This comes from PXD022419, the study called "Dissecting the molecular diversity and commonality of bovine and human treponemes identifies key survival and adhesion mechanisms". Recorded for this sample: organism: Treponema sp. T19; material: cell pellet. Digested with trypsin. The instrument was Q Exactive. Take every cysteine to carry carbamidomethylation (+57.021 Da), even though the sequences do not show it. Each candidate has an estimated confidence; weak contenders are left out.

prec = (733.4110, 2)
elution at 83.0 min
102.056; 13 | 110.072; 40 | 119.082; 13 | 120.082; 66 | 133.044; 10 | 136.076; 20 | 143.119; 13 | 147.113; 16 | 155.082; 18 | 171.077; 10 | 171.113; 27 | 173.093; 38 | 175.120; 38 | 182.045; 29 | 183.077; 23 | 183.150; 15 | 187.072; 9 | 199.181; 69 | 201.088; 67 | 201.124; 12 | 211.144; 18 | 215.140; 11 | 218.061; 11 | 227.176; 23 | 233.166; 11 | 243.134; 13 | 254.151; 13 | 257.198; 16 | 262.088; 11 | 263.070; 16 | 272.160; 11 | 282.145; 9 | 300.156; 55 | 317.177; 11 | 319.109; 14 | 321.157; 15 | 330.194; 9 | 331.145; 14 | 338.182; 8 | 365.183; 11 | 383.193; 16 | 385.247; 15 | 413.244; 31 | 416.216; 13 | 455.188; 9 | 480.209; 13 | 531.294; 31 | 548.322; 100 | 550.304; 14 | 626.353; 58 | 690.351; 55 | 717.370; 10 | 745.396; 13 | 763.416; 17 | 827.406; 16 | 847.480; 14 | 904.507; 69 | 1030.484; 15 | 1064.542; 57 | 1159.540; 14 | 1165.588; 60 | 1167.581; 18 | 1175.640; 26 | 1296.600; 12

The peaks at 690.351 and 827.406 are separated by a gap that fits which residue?
Delta = 137.055; match: histidine (H) (residue mass 137.059).

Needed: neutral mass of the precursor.
A neutral mass of 1464.807 Da follows from (m/z − 1.00728) × 2.

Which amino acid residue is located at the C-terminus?
K, lysine.

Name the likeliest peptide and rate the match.
IIGELIHPIAM[+15.9949]DK
Confidence in the match: very strong, 99%

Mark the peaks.
Imm-E: 102.056
Imm-H: 110.072
y1: 147.113
a2: 199.181
b2: 227.176
a4: 385.247
b4: 413.244
y4-CH4SO: 416.216
y4: 480.209
y6-CH4SO: 626.353
y6: 690.351
y7-CH4SO: 763.416
y7: 827.406
y10-NH3: 1165.588
y11-CH4SO: 1175.640
Likely co-fragmented peptide: EAVTCGLWPLYR (2+, m/z 732.87): y1 175.120, b2 201.088, b3 300.156, y2 338.182, y4 548.322, y6 847.480, y7 904.507, y8 1064.542